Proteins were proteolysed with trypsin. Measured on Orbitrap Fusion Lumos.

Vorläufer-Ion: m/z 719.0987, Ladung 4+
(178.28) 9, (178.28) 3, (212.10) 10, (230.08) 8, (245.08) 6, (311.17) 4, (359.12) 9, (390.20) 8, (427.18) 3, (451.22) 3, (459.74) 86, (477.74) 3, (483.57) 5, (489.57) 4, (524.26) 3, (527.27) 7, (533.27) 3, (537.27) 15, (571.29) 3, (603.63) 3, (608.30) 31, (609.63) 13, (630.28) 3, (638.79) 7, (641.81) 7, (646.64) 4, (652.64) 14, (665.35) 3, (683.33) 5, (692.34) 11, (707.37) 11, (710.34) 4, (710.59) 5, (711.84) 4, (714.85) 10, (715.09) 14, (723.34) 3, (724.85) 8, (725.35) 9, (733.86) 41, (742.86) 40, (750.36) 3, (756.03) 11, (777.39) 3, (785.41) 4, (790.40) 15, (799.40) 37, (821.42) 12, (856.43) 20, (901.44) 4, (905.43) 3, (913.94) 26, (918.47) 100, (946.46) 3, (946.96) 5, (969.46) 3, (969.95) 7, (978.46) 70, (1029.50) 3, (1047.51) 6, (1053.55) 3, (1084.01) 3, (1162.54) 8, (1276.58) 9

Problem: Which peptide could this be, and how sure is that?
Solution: RIETGM[+15.9949]IHVNDTTINDEPNVAFGGEK
Reliability: 0.99
Runners-up: nothing close

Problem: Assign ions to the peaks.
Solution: y4+ 390.20, y5+ 537.27, y6+ 608.30, y7+ 707.37, y8+ 821.42, y9+ 918.47, y9++ 459.74, y10+ 1047.51, y10++ 524.26, y11+ 1162.54, y12+ 1276.58, y12++ 638.79, b8++ 477.74, b9+ 1053.55, b11++ 641.81, b12++ 692.34, b13++ 742.86, b14++ 799.40, b14+++ 533.27, b15++ 856.43, b15+++ 571.29, b16++ 913.94, b16+++ 609.63, b17++ 978.46, b17+++ 652.64, b19++ 1084.01, b20+++ 756.03, y9-NH3+ 901.44, y9-NH3++ 451.22, y10-H2O+ 1029.50, y12-NH3++ 630.28, b12-H2O++ 683.33, b13-H2O++ 733.86, b14-H2O++ 790.40, b16-NH3++ 905.43, b17-H2O++ 969.46, b17-NH3++ 969.95, precursor-NH3++++ 714.85, internal-PN 212.10, internal-ND 230.08, internal-DE 245.08, internal-PNV 311.17, internal-NDE 359.12, precursor-NH3++++ 13C 715.09

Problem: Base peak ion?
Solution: The peak at m/z 918.47 comes from y9+, that is, the last 9 residues (PNVAFGGEK), charge 1+.

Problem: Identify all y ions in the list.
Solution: y4, y5, y6, y7, y8, y9, y10, y11 and y12.

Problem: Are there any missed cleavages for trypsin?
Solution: 1 found, after R1.

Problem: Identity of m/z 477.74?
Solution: m/z 477.74 is labelled b8++, which refers to the first 8 residues (RIETGMIH), charge 2+.